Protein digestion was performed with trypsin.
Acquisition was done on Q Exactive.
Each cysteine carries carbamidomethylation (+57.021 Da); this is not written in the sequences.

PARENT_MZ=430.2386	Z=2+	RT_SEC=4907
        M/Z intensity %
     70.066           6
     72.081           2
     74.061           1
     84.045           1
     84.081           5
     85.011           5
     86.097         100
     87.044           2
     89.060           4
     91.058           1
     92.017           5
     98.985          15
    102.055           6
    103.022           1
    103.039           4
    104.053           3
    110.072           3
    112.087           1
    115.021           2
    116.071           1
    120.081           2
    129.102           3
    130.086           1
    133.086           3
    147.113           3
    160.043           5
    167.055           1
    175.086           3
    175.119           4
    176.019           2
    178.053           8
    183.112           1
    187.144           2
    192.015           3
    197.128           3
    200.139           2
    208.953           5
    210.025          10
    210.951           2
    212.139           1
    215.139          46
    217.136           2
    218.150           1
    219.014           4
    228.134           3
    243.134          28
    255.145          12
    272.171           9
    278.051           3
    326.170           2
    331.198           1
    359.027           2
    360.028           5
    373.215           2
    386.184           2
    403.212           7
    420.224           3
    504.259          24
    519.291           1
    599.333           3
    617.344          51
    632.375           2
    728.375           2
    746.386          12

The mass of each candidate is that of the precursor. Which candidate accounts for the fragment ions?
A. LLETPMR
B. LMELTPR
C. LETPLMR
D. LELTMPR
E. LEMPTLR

Candidate D, LELTMPR. Matched b and y ions per candidate: 4 for A, 4 for B, 4 for C, 7 for D and 4 for E.

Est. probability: 0.99
Assignments:
immonium L/I	86.097
y5	617.344
a2	215.139
b2	243.134
y4	504.259
y6	746.386
y2-NH3	255.145
y2	272.171
y3	403.212
immonium E	102.055
immonium P	70.066
y1	175.119
immonium M	104.053
y5-H2O	599.333
y6-H2O	728.375
y3-NH3	386.184
immonium R-NH3	112.087
immonium E-H2O	84.045
immonium T	74.061